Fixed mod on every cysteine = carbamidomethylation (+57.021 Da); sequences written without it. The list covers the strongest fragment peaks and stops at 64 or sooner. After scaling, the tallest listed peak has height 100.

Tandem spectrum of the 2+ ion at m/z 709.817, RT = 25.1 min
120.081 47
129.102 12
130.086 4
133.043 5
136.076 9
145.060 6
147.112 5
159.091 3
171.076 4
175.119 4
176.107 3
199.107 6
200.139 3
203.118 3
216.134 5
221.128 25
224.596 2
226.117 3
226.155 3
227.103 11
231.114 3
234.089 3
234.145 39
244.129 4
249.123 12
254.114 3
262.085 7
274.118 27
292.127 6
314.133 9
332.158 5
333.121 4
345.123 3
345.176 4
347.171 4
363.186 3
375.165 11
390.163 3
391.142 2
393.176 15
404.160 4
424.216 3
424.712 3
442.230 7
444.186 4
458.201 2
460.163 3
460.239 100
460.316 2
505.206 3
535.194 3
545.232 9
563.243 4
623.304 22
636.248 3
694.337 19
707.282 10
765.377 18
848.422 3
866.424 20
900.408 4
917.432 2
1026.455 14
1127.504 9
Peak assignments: y1 = 147.112; y2 = 234.145; y3 = 363.186; y4 = 460.239; y5 = 623.304; y6 = 694.337; y7 = 765.377; y8 = 866.424; y9 = 1026.455; y10 = 1127.504; b1 = 145.060; b2 = 292.127; b3 = 393.176; y1-H2O = 129.102; y1-NH3 = 130.086; y2-H2O = 216.134; y3-H2O = 345.176; y4-H2O = 442.230; y8-H2O++ = 424.712; b2-H2O = 274.118; b3-H2O = 375.165; b4-H2O = 535.194; b5-H2O = 636.248; b6-H2O = 707.282; PE-CO internal = 199.107; FT-CO internal = 221.128; TAA-H2O internal = 226.117; PE internal = 227.103; FT-H2O internal = 231.114; TC-CO internal = 234.089; TAA internal = 244.129; FT internal = 249.123; TC internal = 262.085; PES internal = 314.133; AYP internal = 332.158; CTA internal = 333.121; YPE internal = 390.163; CTAA internal = 404.160; imm. F = 120.081; imm. C(cam) = 133.043; imm. Y = 136.076
Best candidate: [+43.0058]-TFTCTAAYPESK - 0.90
Elemental formula: C61H91N15O22S
Calculated monoisotopic mass: 1417.6184 Da
Share of listed intensity explained: 87%
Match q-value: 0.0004
Protein: Immunoglobulin heavy constant alpha 1 (IGHA1, P01876)
Location: 201-212
Protein's organism: Homo sapiens
Neutral mass: 1417.619 Da
Residues whose order the peaks leave open: none

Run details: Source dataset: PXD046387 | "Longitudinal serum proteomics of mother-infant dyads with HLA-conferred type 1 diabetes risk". Source species: Homo sapiens. Conditions of this sample: material: serum; clinical group: HLA-conferred type 1 diabetes risk; time: time of delivery. Proteins were digested with trypsin. Tandem mass spectra were obtained on Q Exactive HF by means of HCD fragmentation.